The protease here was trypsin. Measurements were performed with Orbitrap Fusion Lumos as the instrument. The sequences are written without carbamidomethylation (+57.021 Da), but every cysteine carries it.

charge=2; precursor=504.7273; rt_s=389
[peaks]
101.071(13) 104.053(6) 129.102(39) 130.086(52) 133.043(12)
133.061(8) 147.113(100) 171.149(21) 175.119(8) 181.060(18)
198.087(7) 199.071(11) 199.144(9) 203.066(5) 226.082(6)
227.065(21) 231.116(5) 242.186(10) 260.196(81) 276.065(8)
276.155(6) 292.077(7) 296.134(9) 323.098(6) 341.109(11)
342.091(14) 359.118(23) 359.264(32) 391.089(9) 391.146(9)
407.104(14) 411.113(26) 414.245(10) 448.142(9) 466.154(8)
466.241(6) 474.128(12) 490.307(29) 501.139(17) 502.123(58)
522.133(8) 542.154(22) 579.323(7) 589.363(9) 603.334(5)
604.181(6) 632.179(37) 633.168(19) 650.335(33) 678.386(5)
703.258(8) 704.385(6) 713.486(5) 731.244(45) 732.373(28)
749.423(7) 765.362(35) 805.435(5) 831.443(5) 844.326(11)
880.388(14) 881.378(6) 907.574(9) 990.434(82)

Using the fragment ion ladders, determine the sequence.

With a charge of 2+, the precursor at m/z 504.7273 amounts to 1007.440 Da as a neutral molecule.

y ions in order from the C-terminus, measured from water plus a proton (19.018):
y1 147.113: +128.095 = K
y2 260.196: +113.083 = L/I
y3 359.264: +99.068 = V
y4 490.307: +131.043 = M
y5 650.335: +160.028 = C(+57.02)
y6 765.362: +115.027 = D
y7 880.388: +115.026 = D
Intact peptide (MH+) less the final y ion: 128.06 = Q

matched_peptide = QDDCMVLK; calculated_mass = 1007.442 Da. These steps cannot tell L from I.

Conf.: high, 99%
Marked peaks: 101.07: a1+ | 104.05: imm. M | 129.10: y1-H2O+ | 130.09: y1-NH3+ | 133.04: imm. C(cam) | 147.11: y1+ | 226.08: b2-H2O+ | 227.07: b2-NH3+ | 231.12: int MV | 242.19: y2-H2O+ | 260.20: y2+ | 276.07: int DC | 292.08: int CM | 341.11: b3-H2O+ | 342.09: b3-NH3+ | 359.12: b3+ | 359.26: y3+ | 391.09: int DDC | 391.15: int CMV | 407.10: int DCM | 490.31: y4+ | 501.14: b4-H2O+ | 502.12: b4-NH3+ | 522.13: int DDCM | 632.18: b5-H2O+ | 633.17: b5-NH3+ | 650.34: y5+ | 731.24: b6-H2O+ | 765.36: y6+ | 844.33: b7-H2O+ | 880.39: y7+